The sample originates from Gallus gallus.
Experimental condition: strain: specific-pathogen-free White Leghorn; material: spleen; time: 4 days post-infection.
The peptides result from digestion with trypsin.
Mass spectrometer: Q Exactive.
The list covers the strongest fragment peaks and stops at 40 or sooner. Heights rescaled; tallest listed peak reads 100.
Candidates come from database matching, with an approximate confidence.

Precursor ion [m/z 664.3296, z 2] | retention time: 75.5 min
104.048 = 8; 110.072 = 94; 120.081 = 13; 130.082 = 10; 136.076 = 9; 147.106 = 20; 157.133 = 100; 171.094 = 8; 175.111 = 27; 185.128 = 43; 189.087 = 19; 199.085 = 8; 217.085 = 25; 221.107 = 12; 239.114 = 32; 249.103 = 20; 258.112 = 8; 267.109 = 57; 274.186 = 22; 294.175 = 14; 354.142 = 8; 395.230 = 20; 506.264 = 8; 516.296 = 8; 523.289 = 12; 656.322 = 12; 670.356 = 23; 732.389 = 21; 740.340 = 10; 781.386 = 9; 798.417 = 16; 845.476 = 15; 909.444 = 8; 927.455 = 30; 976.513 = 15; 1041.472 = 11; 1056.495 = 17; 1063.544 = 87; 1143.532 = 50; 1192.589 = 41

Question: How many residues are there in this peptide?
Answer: 11 residues long.

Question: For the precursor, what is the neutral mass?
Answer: M = (m/z − 1.00728) × 2 = 1326.645 Da.

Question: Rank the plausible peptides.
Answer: ALSEEQFQTFK
How sure: near certain
Competing matches: none close

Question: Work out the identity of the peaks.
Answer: 120.081 [imm(F)] | 157.133 [a2] | 185.128 [b2] | 395.230 [y3] | 506.264 [y4-NH3] | 523.289 [y4] | 670.356 [y5] | 781.386 [y6-NH3] | 798.417 [y6] | 909.444 [y7-H2O] | 927.455 [y7] | 1056.495 [y8] | 1143.532 [y9]
Likely co-fragmented peptide: HESMISELEVR [z=2] - 267.109 [b2] | 274.186 [y2] | 354.142 [b3] | 732.389 [y6] | 845.476 [y7] | 976.513 [y8] | 1063.544 [y9] | 1192.589 [y10]